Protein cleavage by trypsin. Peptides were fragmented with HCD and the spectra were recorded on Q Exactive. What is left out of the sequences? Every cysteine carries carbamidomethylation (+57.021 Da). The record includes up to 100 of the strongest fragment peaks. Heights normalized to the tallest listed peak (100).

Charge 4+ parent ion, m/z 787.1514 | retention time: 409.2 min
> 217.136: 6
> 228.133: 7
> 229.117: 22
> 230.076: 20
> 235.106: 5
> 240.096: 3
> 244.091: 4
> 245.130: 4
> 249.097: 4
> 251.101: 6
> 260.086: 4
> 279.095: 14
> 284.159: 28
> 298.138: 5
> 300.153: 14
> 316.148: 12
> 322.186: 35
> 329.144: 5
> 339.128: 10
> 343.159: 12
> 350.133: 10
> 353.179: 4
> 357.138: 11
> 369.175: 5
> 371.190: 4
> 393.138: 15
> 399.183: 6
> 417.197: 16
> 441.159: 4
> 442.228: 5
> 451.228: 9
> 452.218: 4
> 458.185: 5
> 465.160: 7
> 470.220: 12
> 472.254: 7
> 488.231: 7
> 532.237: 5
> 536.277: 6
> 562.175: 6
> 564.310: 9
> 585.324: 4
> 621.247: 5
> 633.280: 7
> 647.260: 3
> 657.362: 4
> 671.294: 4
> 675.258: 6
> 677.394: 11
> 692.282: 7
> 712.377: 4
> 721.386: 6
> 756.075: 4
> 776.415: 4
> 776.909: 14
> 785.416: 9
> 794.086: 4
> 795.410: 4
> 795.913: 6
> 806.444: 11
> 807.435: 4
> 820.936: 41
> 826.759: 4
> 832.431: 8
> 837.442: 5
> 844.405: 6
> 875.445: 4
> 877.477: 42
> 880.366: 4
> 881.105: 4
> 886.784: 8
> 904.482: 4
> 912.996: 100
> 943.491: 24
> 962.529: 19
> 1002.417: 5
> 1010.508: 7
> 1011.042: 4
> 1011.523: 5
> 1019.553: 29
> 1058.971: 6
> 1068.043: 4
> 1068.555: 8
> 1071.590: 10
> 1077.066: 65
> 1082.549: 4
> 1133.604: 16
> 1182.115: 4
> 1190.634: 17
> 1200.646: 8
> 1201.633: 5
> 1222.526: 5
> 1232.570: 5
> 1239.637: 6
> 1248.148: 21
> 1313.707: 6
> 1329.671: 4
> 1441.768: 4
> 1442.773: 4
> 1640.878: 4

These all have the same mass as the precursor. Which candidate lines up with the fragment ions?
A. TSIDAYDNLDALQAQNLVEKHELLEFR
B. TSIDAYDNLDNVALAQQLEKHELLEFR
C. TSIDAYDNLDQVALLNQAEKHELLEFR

TSIDAYDNLDNVALAQQLEKHELLEFR, listed as B. Matched fragment ions of the b and y series: 22 for A, 34 for B and 22 for C.

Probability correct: 99%
Peaks accounted for: y15 2+ at 912.996 | y18 2+ at 1077.066 | y14 2+ at 877.477 | y13 2+ at 820.936 | y2 at 322.186 | y17 2+ at 1019.553 | b3-H2O at 284.159 | y7 at 943.491 | int. ID at 229.117 | y21 2+ at 1248.148 | int. DN at 230.076 | y16 2+ at 962.529 | y20 2+ at 1190.634 | b4 at 417.197 | y19 2+ at 1133.604 | int. YDN at 393.138 | int. IDA at 300.153 | y12-NH3 2+ at 776.909 | int. YD at 279.095 | b5-H2O at 470.220 | int. DNL at 343.159 | int. SID at 316.148 | y5 at 677.394 | y6 at 806.444 | int. DAY at 350.133 | y8 at 1071.590 | y3 at 451.228 | y12 2+ at 785.416 | y4 at 564.310 | y21 3+ at 832.431 | y9 at 1200.646 | y18-NH3 2+ at 1068.555 | y22 3+ at 886.784 | b6-H2O at 633.280 | y7 2+ at 472.254 | b5 at 488.231 | int. NL at 228.133 | int. DAYD at 465.160 | b4-H2O at 399.183 | int. YD-CO at 251.101 | y21-NH3 2+ at 1239.637 | y10 at 1313.707 | y11 2+ at 721.386 | int. LDNV at 442.228 | int. DNLD at 458.185 | int. SID-H2O at 298.138 | int. AY at 235.106 | b11 at 1222.526 | int. DNV at 329.144 | y11 iso1 at 1442.773 | y12-H2O 2+ at 776.415 | y22 2+ at 1329.671 | y15-NH3 2+ at 904.482 | y11 at 1441.768 | y20 3+ at 794.086 | y19 3+ at 756.075 | y11-H2O 2+ at 712.377 | y14 3+ at 585.324 | y10 2+ at 657.362 | y20-NH3 2+ at 1182.115 | b8 at 880.366 | y13 at 1640.878 | y17-NH3 2+ at 1011.042 | int. QLE-H2O at 353.179 | int. QLE at 371.190